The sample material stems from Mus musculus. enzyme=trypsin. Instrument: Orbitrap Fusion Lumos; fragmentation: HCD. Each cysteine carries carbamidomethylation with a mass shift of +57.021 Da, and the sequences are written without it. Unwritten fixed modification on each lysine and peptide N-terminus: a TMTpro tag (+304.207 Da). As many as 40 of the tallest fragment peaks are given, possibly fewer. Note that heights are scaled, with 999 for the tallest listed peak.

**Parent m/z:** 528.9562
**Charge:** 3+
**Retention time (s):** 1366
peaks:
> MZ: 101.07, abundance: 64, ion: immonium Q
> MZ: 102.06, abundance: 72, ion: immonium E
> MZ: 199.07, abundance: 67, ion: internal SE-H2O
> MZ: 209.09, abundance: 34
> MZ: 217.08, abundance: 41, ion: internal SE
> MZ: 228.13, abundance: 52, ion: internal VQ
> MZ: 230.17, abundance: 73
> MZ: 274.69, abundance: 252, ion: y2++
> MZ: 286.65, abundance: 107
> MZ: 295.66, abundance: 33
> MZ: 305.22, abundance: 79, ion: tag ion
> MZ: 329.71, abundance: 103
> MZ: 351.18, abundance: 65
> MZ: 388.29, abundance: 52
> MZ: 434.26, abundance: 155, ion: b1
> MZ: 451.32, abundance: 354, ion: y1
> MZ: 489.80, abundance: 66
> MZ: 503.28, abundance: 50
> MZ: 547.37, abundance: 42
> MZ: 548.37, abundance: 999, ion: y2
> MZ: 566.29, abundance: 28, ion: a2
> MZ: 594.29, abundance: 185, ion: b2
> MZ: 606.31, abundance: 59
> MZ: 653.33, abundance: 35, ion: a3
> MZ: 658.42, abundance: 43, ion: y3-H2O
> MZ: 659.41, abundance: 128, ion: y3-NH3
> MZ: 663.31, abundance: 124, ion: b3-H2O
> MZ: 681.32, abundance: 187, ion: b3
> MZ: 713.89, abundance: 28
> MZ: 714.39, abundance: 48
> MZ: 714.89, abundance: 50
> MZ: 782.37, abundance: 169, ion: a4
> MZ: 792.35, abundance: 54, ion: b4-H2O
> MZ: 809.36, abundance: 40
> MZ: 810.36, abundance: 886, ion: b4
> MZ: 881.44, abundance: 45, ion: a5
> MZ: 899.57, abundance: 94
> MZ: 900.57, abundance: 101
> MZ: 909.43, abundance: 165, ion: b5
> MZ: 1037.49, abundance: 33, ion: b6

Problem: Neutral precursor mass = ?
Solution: The m/z less the proton mass (1.00728), all multiplied by 3, is 1583.847 Da.

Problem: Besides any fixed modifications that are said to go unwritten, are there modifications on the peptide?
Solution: No, none.

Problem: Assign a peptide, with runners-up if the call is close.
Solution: ECSEVQPK
Certainty: very strong